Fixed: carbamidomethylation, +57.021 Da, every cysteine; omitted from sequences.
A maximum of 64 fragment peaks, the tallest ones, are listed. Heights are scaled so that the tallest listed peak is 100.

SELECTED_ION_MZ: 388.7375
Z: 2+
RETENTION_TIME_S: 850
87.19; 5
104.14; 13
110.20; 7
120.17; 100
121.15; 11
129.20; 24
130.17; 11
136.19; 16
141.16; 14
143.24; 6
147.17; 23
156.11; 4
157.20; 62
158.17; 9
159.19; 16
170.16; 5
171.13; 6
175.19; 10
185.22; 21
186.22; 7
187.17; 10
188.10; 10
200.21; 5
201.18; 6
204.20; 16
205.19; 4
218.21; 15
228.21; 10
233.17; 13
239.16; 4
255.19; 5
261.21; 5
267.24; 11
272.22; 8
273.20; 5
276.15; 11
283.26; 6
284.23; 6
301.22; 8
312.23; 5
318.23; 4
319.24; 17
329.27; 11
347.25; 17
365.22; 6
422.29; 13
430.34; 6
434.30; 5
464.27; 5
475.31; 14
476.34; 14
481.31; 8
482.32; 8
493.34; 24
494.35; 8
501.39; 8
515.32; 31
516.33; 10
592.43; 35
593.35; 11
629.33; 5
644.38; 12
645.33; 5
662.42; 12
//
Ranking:
- AIVAGFAK - firm
Formula: C37H61N9O9
Mass error: +1.6 ppm
Share of listed intensity explained: 47%
Bonds covered: 6 of 7
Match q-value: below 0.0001
Source protein: Shikimate dehydrogenase (NADP(+)) (aroE, A9A233)
Organism: Nitrosopumilus maritimus
Precursor neutral mass: 775.460 Da
Stretches of unproven order: A1-I2
Explained peaks:
120.17	imm F
129.20	y1-H2O
147.17	y1
157.20	a2
185.22	b2
200.21	y2-H2O
201.18	y2-NH3
218.21	y2
284.23	b3
347.25	y3-H2O
365.22	y3
422.29	y4
476.34	y5-NH3
493.34	y5
494.35	y5 isotope
592.43	y6
593.35	y6 isotope

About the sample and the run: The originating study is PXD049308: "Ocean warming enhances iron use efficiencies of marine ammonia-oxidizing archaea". In terms of species, the sample is from Nitrosopumilus maritimus SCM1. Sample conditions: strain: SCM1; material: whole cells; medium: trace metal clean medium with 1 mM ammonia. The proteins underwent trypsin digestion. The experiment used Orbitrap Fusion as its mass spectrometer. Expect fragment mass errors of up to 0.5 m/z.